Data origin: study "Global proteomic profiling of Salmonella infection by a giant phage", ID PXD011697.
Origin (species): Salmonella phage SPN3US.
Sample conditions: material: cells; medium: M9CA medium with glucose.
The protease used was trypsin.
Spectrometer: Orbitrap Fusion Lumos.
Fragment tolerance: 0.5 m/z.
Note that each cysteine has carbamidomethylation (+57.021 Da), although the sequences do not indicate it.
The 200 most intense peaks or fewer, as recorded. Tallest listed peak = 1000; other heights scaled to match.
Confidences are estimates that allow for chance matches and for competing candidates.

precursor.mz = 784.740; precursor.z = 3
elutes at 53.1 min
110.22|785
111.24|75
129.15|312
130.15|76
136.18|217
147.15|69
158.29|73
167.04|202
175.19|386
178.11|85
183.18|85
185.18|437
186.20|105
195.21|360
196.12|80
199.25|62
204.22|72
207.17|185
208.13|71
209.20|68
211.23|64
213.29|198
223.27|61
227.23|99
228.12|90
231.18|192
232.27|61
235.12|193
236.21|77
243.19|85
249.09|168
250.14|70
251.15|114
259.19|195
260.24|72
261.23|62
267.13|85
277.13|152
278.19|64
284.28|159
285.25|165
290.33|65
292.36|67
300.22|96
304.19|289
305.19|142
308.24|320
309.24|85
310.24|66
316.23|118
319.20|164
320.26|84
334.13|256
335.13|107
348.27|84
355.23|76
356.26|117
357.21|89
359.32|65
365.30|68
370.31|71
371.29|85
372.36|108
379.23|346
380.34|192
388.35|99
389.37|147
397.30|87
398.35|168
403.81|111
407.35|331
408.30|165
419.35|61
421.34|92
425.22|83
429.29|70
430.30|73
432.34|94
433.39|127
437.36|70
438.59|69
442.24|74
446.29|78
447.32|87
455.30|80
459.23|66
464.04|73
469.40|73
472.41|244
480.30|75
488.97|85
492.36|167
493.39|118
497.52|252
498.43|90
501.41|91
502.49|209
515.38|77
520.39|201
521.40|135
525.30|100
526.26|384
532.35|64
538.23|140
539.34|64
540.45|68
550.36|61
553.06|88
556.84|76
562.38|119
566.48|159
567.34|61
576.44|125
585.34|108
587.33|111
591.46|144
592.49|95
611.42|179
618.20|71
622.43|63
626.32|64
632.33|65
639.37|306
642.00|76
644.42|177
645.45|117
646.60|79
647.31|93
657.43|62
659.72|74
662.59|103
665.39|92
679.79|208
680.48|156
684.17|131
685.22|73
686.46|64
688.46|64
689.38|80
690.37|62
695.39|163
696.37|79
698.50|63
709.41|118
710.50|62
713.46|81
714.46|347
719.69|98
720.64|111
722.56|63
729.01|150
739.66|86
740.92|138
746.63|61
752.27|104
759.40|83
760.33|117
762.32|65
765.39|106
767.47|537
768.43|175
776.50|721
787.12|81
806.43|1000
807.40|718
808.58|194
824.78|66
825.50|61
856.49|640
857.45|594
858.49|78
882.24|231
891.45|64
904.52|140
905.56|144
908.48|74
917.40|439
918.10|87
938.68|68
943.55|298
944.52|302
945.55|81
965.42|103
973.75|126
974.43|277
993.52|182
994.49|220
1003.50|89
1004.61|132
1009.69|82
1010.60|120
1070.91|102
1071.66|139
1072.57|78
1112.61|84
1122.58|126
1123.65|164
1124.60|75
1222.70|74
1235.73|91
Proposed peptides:
#1 VIGHLANGNLEYKHPYLEER 99%
Mods: none
Intensity explained: 21%
Explained peaks:
mz,ion
110.22,H immonium
136.18,Y immonium
175.19,y1
185.18,a2
195.21,b2-18
213.29,b2
304.19,y2
407.35,b4
520.39,b5
591.46,b6
688.46,b7-17
709.41,y5
710.50,y5+i
714.46,y18^3
806.43,y6
917.40,y15^2
943.55,y7
973.75,y16^2
1071.66,y8
1072.57,y8+i